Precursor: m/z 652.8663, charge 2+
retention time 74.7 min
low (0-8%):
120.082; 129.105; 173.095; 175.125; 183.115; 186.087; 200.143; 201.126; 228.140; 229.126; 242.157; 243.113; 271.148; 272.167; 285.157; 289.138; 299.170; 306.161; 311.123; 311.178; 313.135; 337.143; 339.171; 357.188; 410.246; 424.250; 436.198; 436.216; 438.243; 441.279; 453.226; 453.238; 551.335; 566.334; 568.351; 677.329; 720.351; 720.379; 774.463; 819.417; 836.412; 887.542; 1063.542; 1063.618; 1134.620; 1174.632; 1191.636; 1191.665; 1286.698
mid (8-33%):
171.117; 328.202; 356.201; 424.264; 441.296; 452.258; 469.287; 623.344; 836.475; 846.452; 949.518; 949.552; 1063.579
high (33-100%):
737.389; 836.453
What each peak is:
306.16: y_2 +MR
453.23: y_3 +F
623.34: y_5 +GL
737.39: y_6 +N
836.45: y_7 +V
949.52: y_8 +I
1063.58: y_9 +N
1134.62: y_10 +A
1191.64: y_11 +G
171.12: b_2 +LG
242.16: b_3 +A
356.20: b_4 +N
469.29: b_5 +I
568.35: b_6 +V
289.14: y_2-NH3
436.20: y_3-NH3
720.35: y_6-NH3
819.42: y_7-NH3
1174.63: y_11-NH3
339.17: b_4-NH3
452.26: b_5-NH3
328.20: a_4
285.16: int. NGL
120.08: Imm-F
Likeliest peptide: LGANIVNGLFMR
Confidence in the match: very high
Modifications: none
Chemical formula: C58H97N17O15S
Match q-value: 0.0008
Organism: Chlamydomonas reinhardtii
Neutral mass: 1303.718 Da

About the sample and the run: The sample was prepared from Chlamydomonas reinhardtii. Recorded for this sample: strain: CC-2895 6145c mt-; genotype: wild type; material: cells; medium: Tris-acetate-phosphate (TAP); time: mid-log phase; treatment: N-propargylmaleimide labelling. Cleaved with trypsin. Analysis was carried out on TripleTOF 5600.